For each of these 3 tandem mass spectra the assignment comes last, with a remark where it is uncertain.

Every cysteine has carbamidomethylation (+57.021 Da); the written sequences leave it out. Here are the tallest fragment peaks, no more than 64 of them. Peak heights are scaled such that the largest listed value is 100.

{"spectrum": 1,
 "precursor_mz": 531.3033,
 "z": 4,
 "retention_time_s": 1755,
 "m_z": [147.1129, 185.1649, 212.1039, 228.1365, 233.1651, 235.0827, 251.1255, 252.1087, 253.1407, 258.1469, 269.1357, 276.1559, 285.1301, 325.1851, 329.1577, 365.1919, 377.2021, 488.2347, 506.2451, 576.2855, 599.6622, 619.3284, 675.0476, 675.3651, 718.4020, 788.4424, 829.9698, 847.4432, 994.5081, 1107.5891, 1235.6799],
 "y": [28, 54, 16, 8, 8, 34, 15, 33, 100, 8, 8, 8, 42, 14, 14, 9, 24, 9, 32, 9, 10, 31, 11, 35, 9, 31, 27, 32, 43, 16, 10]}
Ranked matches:
  VLNHPNIVKLFEVIETEK - 0.99
Calculated mass: 2121.1834 Da
Cleavages seen: 14 of 17
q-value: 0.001
Stretches of unproven order: L2-H4, P5-N6
Peak annotations: y1 147.1129, a2 185.1649, internal PN 212.1039, internal LN 228.1365, internal NH 252.1087, y2-H2O 258.1469, y2 276.1559, internal PNI 325.1851, internal LNH 365.1919, y3 377.2021, y4-H2O 488.2347, y4 506.2451, y5 619.3284, y17+++ 675.0476, b6 675.3651, y6 718.4020, b7 788.4424, y14++ 829.9698, y7 847.4432, y8 994.5081, y9 1107.5891, y10 1235.6799

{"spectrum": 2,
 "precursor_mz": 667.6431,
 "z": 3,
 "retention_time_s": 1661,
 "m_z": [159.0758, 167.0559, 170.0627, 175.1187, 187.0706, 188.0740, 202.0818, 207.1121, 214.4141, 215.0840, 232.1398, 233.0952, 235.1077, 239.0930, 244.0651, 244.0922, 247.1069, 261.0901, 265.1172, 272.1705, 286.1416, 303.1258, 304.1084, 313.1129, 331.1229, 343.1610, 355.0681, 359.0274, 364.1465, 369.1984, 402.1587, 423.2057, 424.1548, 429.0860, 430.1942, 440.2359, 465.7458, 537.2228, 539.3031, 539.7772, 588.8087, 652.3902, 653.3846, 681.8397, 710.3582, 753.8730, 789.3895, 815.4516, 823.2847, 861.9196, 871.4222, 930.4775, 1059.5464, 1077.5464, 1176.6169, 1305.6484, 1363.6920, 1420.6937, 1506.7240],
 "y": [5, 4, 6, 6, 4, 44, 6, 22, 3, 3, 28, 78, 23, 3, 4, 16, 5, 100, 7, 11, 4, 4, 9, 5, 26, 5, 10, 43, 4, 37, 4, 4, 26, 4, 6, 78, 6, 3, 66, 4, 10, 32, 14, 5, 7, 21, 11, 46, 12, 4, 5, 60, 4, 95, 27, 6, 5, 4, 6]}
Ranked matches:
  MEYASGGEVFDYLVAHGR - 0.99
Calculated mass: 1999.9098 Da
Cleavages seen: 16 of 17
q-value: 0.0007
Stretches of unproven order: M1-E2
Peak annotations: internal AS 159.0758, y1 175.1187, internal GE 187.0706, internal SGG 202.0818, internal YA-CO 207.1121, y2 232.1398, a2 233.0952, internal YA 235.1077, internal GGE 244.0922, b2 261.0901, internal GEV 286.1416, internal SGGE 331.1229, internal GGEV 343.1610, y3 369.1984, y4-NH3 423.2057, b3 424.1548, y4 440.2359, y8++ 465.7458, y5 539.3031, y10++ 588.8087, y6 652.3902, y12++ 681.8397, y13++ 710.3582, y14++ 753.8730, y15++ 789.3895, y7 815.4516, y16-H2O++ 861.9196, y8 930.4775, y9-H2O 1059.5464, y9 1077.5464, y10 1176.6169, y11 1305.6484, y14 1506.7240

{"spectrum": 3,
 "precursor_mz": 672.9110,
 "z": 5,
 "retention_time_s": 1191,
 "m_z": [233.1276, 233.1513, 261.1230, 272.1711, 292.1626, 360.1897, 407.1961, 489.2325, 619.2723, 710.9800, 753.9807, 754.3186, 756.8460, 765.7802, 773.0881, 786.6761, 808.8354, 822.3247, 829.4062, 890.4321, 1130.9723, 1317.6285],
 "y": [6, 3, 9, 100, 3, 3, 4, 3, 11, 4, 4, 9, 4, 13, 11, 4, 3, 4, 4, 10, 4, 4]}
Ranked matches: no reliable match

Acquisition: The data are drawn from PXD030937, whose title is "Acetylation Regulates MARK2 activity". Sample species: Homo sapiens. The sample: strain: 293A; material: immunopurified MARK2 gel band from transfected cells; genotype: MARK2-K82R (kinase inactive) overexpression. The digest was prepared with trypsin. Fragmentation was carried out by HCD, with Q Exactive HF as the instrument.